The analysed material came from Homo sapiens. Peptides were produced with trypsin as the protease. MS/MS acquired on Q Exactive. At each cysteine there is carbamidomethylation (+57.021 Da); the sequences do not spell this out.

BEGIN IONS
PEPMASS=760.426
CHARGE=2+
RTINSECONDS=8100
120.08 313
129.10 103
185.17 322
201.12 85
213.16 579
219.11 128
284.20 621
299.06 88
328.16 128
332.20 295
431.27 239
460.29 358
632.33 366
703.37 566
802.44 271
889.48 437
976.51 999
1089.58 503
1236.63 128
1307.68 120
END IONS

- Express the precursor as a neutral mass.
  Neutral mass = 2 × (m/z − 1.00728) = 1518.837 Da.

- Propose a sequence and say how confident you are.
  VLAFLSSVAGDALTR
Confidence in the match: 0.99

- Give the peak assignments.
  {"460.29": "y4", "632.33": "y6 +GD", "703.37": "y7 +A", "802.44": "y8 +V", "889.48": "y9 +S", "976.51": "y10 +S", "1089.58": "y11 +L", "1307.68": "y13 +AF", "213.16": "b2 +VL", "284.20": "b3 +A", "431.27": "b4 +F", "185.17": "a2", "201.12": "int. LS", "219.11": "int. AF", "332.20": "int. LAF", "120.08": "immonium F"}

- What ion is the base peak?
  The ion observed at m/z 976.51 is y10. It represents the last 10 residues (SSVAGDALTR), charge 1+.

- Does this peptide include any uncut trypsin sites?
  Zero missed sites.

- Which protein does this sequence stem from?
  Stalled ribosome sensor GCN1 (GCN1, Q92616), residues 2093 to 2107.